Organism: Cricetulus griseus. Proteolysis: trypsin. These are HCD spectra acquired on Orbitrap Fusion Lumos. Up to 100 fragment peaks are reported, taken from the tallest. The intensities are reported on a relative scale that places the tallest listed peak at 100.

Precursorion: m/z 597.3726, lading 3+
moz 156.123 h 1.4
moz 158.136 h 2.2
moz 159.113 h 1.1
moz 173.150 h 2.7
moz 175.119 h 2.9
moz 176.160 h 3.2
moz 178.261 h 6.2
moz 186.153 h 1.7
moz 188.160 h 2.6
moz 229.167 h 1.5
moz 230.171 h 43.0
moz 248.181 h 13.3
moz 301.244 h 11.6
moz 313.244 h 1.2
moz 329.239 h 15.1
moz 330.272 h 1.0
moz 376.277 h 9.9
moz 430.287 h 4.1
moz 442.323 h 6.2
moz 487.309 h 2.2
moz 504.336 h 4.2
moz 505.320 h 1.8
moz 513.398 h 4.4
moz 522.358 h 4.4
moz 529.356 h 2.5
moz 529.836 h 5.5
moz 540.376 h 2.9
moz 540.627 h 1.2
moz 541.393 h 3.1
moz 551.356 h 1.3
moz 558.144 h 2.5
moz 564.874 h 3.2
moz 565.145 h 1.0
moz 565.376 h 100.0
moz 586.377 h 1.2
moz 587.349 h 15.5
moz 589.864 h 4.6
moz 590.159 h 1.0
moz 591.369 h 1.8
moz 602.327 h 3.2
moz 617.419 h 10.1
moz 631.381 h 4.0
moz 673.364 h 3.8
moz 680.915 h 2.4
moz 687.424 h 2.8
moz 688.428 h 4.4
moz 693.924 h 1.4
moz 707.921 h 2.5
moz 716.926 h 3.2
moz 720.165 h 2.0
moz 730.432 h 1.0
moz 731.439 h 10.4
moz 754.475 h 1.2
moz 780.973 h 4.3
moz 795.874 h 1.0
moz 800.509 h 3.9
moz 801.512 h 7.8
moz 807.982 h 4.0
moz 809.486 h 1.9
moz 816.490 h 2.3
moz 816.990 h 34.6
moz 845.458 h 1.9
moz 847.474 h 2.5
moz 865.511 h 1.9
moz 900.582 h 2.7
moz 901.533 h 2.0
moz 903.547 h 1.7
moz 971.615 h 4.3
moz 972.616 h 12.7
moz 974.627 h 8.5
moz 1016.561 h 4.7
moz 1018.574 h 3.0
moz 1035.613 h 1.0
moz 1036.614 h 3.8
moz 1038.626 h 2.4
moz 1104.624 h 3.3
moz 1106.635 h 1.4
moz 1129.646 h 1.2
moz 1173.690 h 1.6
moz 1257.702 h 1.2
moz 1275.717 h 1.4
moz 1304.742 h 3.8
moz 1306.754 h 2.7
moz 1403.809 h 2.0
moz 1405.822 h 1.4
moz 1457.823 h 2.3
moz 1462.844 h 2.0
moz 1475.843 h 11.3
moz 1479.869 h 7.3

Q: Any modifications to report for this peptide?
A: Yes, specifically a TMT 6/10/11-plex tag on the N-terminus, a TMT 6/10/11-plex tag on K5 and a TMT 6/10/11-plex tag on K10.

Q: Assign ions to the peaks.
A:
* 376.277 = y1 +K(tmt)
* 504.336 = y2 +Q
* 617.419 = y3 +I
* 847.474 = y5 +DD
* 631.381 = y7 2+ +GK(tmt)
* 680.915 = y8 2+ +V
* 731.439 = y9 2+ +T
* 329.239 = b1 +(tmt)-V
* 430.287 = b2 +T
* 529.356 = b3 +V
* 586.377 = b4 +G
* 529.836 = b6 2+ +K(tmt)D
* 1173.690 = b7 +D
* 587.349 = b7 2+
* 707.921 = b9 2+ +IQ
* 487.309 = y2-NH3
* 301.244 = a1
* 591.369 = precursor-H2O 3+
* 230.171 = intact tag

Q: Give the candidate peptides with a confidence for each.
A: (tmt)-VTVGK(tmt)DDIQK(tmt)
How sure: firm

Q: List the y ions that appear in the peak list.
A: y1, y2, y3, y5, y7, y8 and y9.

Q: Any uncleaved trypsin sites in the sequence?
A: The chain stayed uncut after K5, which makes 1.

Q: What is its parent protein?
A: Centrosomal protein 20 (H671_1g2067, A0A061IK64), residues 305 to 314 (not unique: other genes encoding it, 3).

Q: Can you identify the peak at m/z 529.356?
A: For m/z 529.356, the assignment is b3: the first 3 residues (VTV), charge 1+.